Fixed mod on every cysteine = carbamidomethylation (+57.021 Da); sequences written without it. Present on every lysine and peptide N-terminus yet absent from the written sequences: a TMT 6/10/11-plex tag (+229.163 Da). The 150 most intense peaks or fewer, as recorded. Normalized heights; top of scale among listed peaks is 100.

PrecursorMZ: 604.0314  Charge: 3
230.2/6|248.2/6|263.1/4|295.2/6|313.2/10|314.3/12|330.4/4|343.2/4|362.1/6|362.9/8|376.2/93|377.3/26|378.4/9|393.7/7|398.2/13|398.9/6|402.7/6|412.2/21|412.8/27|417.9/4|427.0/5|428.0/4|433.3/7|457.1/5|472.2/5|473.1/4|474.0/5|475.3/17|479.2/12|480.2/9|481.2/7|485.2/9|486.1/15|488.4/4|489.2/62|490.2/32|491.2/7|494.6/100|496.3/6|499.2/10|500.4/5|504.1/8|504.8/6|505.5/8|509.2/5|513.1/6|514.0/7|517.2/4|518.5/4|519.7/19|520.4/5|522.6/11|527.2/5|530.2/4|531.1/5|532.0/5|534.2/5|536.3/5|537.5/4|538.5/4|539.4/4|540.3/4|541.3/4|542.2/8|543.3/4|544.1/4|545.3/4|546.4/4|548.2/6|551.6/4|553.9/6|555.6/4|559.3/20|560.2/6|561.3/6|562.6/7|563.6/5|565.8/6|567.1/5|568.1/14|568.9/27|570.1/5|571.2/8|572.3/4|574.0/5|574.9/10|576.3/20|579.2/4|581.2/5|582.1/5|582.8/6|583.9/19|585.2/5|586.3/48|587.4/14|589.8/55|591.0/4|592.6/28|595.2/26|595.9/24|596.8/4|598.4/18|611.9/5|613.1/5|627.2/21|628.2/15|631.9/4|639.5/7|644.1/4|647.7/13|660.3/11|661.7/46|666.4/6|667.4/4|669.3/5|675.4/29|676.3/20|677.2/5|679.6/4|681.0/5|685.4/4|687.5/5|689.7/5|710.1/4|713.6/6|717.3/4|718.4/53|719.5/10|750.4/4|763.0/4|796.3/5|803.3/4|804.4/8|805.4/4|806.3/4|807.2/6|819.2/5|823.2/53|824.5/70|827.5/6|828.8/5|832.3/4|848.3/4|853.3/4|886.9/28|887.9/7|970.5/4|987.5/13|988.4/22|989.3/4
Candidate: IHFPVPSQWIK, probability 98%
Modifications: only the fixed ones; Theoretical neutral mass: 1809.0707 Da; Error: +0.9 ppm; Share of listed intensity explained: 27%; Bond coverage: 7 of 10; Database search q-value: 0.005; Observed mass: 1809.072 Da; Order taken from the database: H2-F3, P6-Q8
Peak identities: 376.2: y1 | 489.2: y2 | 675.4: y3 | 987.5: y6 | 494.6: y6^2 | 343.2: b1 | 627.2: b3 | 314.3: b3^2 | 362.9: b4^2 | 412.2: b5^2 | 568.1: b8^2 | 661.7: b9^2 | 559.3: b8-18^2 | 377.3: y1 isotope

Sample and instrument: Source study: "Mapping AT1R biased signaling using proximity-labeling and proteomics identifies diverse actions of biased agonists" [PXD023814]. Material from Homo sapiens was analysed. Conditions of this sample: material: cells (streptavidin-enriched proximity-labeled proteins); genotype: doxycycline-inducible AT1R-APEX overexpression; extract: biotin-streptavidin enrichment; method: TMT multiplexed labeling, Orbitrap. The digest was prepared with trypsin. The data were collected using CID fragmentation. Fragments were measured at unit resolution, so match them within 0.5 m/z.